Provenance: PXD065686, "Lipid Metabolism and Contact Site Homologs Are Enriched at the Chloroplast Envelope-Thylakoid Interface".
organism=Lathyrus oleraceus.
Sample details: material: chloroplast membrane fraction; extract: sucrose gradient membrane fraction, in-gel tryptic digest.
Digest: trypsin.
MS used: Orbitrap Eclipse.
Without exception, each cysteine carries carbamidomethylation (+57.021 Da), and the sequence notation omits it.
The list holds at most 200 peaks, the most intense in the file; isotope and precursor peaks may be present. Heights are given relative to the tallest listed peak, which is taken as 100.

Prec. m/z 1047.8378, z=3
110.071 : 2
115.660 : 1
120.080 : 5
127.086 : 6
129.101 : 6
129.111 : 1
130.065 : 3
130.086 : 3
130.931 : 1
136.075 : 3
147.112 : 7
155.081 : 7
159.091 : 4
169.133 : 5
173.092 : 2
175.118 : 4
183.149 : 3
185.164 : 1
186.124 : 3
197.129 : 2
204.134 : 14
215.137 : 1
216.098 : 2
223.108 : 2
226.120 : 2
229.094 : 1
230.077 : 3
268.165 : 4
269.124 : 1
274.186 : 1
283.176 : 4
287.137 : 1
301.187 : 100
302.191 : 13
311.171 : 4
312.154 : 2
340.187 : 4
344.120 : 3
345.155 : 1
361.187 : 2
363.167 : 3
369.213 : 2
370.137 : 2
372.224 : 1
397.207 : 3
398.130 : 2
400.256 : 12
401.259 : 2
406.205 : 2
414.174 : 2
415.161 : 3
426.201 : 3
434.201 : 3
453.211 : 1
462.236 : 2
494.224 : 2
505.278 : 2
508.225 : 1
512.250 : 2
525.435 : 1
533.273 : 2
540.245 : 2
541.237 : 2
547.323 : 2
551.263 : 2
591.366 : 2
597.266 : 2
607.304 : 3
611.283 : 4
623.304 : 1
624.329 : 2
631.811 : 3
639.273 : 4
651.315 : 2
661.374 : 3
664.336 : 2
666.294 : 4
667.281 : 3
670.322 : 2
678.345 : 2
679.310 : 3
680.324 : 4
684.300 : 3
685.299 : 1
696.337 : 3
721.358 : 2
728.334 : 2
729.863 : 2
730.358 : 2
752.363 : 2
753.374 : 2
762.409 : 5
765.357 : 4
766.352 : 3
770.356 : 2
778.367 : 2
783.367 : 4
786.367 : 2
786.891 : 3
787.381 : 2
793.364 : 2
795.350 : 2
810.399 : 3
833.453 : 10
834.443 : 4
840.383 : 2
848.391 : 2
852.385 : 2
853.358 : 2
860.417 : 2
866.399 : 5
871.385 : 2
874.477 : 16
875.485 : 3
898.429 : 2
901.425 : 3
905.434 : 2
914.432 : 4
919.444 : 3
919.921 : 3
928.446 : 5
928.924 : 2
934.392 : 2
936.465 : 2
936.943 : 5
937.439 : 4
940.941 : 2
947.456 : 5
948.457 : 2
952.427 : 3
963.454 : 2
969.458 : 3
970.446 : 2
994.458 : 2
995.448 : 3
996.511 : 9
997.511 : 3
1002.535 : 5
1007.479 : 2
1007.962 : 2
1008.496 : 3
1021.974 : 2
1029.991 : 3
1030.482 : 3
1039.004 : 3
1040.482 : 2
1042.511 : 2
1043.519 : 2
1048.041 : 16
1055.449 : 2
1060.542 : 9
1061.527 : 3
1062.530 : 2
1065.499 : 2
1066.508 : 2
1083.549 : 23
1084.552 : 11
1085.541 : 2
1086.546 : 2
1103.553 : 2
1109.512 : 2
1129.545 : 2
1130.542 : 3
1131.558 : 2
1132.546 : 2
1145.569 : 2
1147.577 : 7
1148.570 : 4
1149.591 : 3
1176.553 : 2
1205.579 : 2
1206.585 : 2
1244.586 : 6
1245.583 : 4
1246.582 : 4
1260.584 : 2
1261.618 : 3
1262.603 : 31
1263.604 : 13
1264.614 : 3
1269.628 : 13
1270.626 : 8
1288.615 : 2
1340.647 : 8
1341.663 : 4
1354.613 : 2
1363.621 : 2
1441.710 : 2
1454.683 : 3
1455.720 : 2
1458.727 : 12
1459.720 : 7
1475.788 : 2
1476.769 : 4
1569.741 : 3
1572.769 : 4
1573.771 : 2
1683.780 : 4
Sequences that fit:
1. GPLENLADHLSDPVNNN(deam)AWSYATNFVPGK [0.55]
2. GPLENLADHLSDPVNN(deam)NAWSYATNFVPGK [0.45]
Observed mass: 3140.492 Da
Fragment ions, assuming the first: 110.071: immonium H; 120.080: immonium F; 127.086: a2; 129.101: y1-H2O; 130.086: y1-NH3; 136.075: immonium Y; 147.112: y1; 155.081: b2; 159.091: immonium W; 169.133: int. PV-CO; 173.092: int. AT; 186.124: y2-H2O; 197.129: int. PV; 204.134: y2; 216.098: int. TN; 229.094: int. NN; 230.077: int. NN(deam); 268.165: b3; 269.124: int. ATN-H2O; 283.176: y3-H2O; 287.137: int. ATN; 301.187: y3; 302.191: y3 13C; 311.171: int. PVN; 312.154: int. DPV; 340.187: int. PLE; 344.120: int. NNN(deam); 345.155: int. AWS; 361.187: int. NFV; 363.167: int. TNF; 369.213: a4; 397.207: b4; 400.256: y4; 401.259: y4 13C; 415.161: int. NNN(deam)A; 426.201: int. DPVN; 434.201: int. ATNF; 453.211: int. DHLS; 462.236: int. TNFV; 494.224: b5-NH3; 533.273: y10-H2O++; 540.245: int. PVNNN(deam); 547.323: y5; 607.304: b6-NH3; 611.283: int. PVNNN(deam)A; 623.304: b12-NH3++; 624.329: b6; 631.811: b12++; 661.374: y6; 678.345: b7-NH3; 680.324: b13++; 721.358: b14-NH3++; 729.863: b14++; 730.358: b14++ 13C; 762.409: y7; 778.367: b15-NH3++; 786.891: b15++; 793.364: b8-NH3; 810.399: b8; 833.453: y8; 901.425: b17++; 928.446: b18-NH3++; 936.943: b18++; 937.439: b18++ 13C; 947.456: b9; 948.457: b9 13C; 996.511: y9; 997.511: y9 13C; 1029.991: b19++; 1042.511: b10-H2O; 1043.519: b10-H2O 13C; 1060.542: b10; 1083.549: y10; 1084.552: y10 13C; 1129.545: b11-H2O; 1130.542: b11-NH3; 1147.577: b11; 1148.570: b11 13C; 1244.586: b12-H2O; 1245.583: b12-H2O 13C; 1246.582: b12-H2O 13C2; 1262.603: b12; 1263.604: b12 13C; 1264.614: b12 13C2; 1269.628: y11; 1270.626: y11 13C; 1340.647: y12; 1441.710: b14-NH3; 1455.720: y13; 1458.727: b14; 1459.720: b14 13C; 1569.741: y14; 1572.769: b15; 1573.771: b15 13C; 1683.780: y15